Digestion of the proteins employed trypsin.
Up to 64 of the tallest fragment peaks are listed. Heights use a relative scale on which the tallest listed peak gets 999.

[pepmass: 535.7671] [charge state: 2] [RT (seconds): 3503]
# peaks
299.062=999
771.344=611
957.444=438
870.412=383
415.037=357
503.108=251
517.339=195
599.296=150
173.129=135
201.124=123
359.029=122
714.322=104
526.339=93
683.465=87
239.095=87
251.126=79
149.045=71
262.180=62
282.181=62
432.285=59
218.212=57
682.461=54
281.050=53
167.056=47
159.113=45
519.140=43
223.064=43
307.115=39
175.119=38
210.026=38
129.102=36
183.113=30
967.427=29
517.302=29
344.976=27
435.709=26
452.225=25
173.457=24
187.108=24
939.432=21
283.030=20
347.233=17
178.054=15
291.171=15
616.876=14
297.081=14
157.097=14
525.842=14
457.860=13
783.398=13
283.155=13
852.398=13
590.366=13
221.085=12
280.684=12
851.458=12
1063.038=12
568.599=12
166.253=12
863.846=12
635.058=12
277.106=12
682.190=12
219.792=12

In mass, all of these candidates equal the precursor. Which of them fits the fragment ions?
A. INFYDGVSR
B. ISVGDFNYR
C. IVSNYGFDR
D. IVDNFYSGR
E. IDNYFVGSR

The answer is B. A count of matched b and y ions gives 2 for A, 9 for B, 3 for C, 2 for D and 3 for E.

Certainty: 0.99
Annotation:
ion	m/z
y1	175.119
y3	452.225
y4	599.296
y5	714.322
y6	771.344
y7	870.412
y7^2+	435.709
y8	957.444
b2	201.124
y7-18	852.398
y8-18	939.432
b2-18	183.113
b3-18	282.181
a2	173.129